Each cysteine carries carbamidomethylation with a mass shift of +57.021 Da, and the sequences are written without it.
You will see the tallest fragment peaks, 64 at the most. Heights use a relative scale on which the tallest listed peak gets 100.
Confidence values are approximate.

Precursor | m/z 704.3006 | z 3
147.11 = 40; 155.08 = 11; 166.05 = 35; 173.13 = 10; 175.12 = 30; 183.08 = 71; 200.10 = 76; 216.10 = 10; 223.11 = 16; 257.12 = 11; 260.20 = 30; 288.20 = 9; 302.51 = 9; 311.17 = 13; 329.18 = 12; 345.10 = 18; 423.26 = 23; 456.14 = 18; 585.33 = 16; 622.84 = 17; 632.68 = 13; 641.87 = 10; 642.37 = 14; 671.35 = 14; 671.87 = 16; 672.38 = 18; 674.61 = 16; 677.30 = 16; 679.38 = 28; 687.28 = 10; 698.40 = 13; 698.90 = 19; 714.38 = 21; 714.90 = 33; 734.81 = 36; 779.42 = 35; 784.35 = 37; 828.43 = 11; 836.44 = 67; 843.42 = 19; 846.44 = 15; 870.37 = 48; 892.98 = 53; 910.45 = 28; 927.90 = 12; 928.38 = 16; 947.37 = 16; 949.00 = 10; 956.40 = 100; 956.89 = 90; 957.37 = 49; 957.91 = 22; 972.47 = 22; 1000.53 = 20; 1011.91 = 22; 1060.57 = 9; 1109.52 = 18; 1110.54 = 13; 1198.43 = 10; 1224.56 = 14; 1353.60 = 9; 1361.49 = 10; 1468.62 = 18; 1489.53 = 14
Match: AQGDGDVDEDHEEYQYLK (prob. 99%)
PTMs: none
Explained intensity: 42%
Bond coverage: 14 of 17
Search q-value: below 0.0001
Protein match: Thymidylate synthase (100122819, A0A7M7G7K6)
Precursor neutral mass: 2109.880 Da
Peak annotations:
- y1, 147.11
- b2-NH3, 183.08
- b2, 200.10
- b3, 257.12
- y2, 260.20
- int(GDGD), 345.10
- y3, 423.26
- y10^2, 677.30
- y5, 714.38
- y11^2, 734.81
- y12^2, 784.35
- y6, 843.42
- y14^2, 870.37
- y15^2, 927.90
- y16^2, 956.40
- y7, 972.47
- y17-NH3^2, 1011.91
- y8, 1109.52
- y9, 1224.56
- y10, 1353.60
- y11, 1468.62

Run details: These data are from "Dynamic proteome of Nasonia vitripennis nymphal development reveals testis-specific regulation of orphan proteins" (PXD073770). The sample was prepared from Nasonia vitripennis. The proteins had been digested by trypsin. These spectra were measured on Q Exactive HF.